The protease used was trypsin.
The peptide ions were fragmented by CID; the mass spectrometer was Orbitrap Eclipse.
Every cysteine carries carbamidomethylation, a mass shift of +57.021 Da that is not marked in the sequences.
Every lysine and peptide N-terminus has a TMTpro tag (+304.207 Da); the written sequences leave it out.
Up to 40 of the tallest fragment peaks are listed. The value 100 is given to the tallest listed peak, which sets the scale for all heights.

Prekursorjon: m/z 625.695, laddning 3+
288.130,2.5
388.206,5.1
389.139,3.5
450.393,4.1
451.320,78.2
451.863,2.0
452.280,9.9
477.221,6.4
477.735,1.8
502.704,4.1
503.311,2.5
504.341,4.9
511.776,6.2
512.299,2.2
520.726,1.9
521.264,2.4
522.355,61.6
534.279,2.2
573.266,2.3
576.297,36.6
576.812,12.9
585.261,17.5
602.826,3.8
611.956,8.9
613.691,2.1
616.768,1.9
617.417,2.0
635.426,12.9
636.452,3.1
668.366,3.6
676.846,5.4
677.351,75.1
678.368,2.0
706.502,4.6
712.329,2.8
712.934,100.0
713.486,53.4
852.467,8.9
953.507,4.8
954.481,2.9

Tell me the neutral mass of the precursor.
The calculation (m/z − 1.00728) × 3 returns 1874.063 Da.

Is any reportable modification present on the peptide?
No modification to report.

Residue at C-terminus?
K (lysine).

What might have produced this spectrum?
DFTAITSEALAK
Confidence in the match: almost certain
Also possible: none found

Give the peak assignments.
y(1)	451.320
y(7)-H2O 2+	503.311
y(2)-H2O	504.341
y(7) 2+	512.299
y(2)	522.355
y(3)-H2O	617.417
y(3)	635.426
b(3)	668.366
y(4)	706.502
b(5)	852.467
b(6)	953.507